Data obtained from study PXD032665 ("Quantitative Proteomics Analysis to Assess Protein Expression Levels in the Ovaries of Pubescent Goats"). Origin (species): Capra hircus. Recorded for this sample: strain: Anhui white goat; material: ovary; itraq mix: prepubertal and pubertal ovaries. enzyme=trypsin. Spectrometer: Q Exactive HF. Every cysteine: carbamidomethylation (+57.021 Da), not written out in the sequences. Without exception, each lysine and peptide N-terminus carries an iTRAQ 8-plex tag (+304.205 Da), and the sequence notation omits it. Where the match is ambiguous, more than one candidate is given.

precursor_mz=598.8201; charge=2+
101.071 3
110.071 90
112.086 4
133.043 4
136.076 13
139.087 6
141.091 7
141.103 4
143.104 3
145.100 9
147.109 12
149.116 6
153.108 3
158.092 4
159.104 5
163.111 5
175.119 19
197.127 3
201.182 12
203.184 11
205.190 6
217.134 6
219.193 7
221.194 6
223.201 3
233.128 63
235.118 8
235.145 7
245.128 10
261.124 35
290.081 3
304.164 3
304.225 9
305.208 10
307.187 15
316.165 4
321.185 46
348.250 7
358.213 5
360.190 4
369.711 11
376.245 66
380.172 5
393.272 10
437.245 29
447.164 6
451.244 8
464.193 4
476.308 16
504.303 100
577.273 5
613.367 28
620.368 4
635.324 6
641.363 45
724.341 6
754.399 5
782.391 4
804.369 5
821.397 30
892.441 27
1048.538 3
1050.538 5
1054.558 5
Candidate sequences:
1. APFLCER [very strong]
Molecular formula: C46[13C]7H85N14[15N]O14S | Theoretical neutral mass: 1195.6326 Da | Precursor error: -5.8 ppm | Explained intensity: 18% | Cleavages seen: 6 of 6 | Protein match: Thioredoxin domain-containing protein 9 (TXNDC9, A0A452FP14) | Residues: 131-137 | Protein's organism: Capra hircus | Observed mass: 1195.626 Da | Order not shown by the fragments: none
What each peak is:
112.086  Imm-R-NH3
133.043  Imm-C(cam)
158.092  y1-NH3+
175.119  y1+
304.164  y2+
348.250  a1+
376.245  b1+
447.164  y3-NH3+
464.193  y3+
577.273  y4+
620.368  b3+
724.341  y5+
804.369  y6-NH3+
821.397  y6+